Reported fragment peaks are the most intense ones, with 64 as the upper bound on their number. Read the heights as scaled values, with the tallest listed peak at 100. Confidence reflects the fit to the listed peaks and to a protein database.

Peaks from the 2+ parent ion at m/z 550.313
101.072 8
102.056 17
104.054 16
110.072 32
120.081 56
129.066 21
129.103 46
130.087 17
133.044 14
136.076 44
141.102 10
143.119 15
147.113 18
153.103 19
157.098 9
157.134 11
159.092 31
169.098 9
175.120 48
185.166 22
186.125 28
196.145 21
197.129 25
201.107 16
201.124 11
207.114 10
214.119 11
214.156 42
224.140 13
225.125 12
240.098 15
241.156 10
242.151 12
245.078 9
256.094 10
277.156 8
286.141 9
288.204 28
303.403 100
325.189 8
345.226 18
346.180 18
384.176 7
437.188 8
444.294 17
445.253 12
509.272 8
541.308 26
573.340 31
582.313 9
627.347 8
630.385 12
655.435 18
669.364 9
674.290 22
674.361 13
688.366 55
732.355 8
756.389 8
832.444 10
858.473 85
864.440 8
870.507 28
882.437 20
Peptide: QIGLDEVGLR (near certain, 99%)
Modifications: none
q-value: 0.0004
Observed mass: 1098.611 Da
Fragment ions: 175.120: y1, 288.204: y2, 345.226: y3, 444.294: y4, 573.340: y5, 688.366: y6, 858.473: y8, 242.151: b2, 224.140: b2-H2O, 225.125: b2-NH3, 509.272: b5-H2O, 101.072: a1, 214.156: a2, 541.308: precursor-H2O++, 286.141: internal GLD, 102.056: Imm-E

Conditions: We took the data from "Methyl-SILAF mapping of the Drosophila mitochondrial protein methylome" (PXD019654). The sample was sourced from Drosophila melanogaster. The protein sample was treated with trypsin for digestion. Note that fragmentation was by HCD.